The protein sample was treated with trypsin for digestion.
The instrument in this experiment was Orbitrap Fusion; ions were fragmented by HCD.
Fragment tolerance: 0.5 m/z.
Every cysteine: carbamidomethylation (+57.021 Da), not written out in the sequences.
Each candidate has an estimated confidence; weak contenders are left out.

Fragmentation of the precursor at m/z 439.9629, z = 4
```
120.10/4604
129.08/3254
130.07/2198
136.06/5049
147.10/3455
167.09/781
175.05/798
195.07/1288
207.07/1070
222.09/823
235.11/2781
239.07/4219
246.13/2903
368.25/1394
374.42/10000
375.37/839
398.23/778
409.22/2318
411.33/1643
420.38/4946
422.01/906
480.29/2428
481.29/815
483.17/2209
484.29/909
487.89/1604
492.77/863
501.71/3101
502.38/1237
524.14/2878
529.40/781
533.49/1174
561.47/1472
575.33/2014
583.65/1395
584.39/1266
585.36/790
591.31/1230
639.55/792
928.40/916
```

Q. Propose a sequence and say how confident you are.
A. THEDAERYFQAYVK
Probability: 99%

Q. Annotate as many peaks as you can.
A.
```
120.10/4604 imm F
129.08/3254 y(1)-H2O
130.07/2198 unknown
136.06/5049 imm Y
147.10/3455 y(1)
167.09/781 unknown
175.05/798 unknown
195.07/1288 unknown
207.07/1070 unknown
222.09/823 unknown
235.11/2781 unknown
239.07/4219 b(2)
246.13/2903 y(2)
368.25/1394 b(3)
374.42/10000 unknown
375.37/839 unknown
398.23/778 unknown
409.22/2318 y(3)
411.33/1643 b(7)-H2O^2
420.38/4946 b(7)^2
422.01/906 unknown
480.29/2428 y(4)
481.29/815 y(4)+i
483.17/2209 b(4)
484.29/909 b(4)+i
487.89/1604 unknown
492.77/863 b(8)-H2O^2
501.71/3101 b(8)^2
502.38/1237 unknown
524.14/2878 unknown
529.40/781 unknown
533.49/1174 unknown
561.47/1472 unknown
575.33/2014 b(9)^2
583.65/1395 unknown
584.39/1266 unknown
585.36/790 unknown
591.31/1230 y(5)-NH3
639.55/792 b(10)^2
928.40/916 unknown
```

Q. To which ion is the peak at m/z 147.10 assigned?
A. The signal at m/z 147.10 corresponds to y(1), namely the last residue (K), charge 1+.

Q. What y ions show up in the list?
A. y1, y2, y3 and y4.

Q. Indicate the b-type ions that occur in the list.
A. b2, b3, b4, b7, b8, b9 and b10.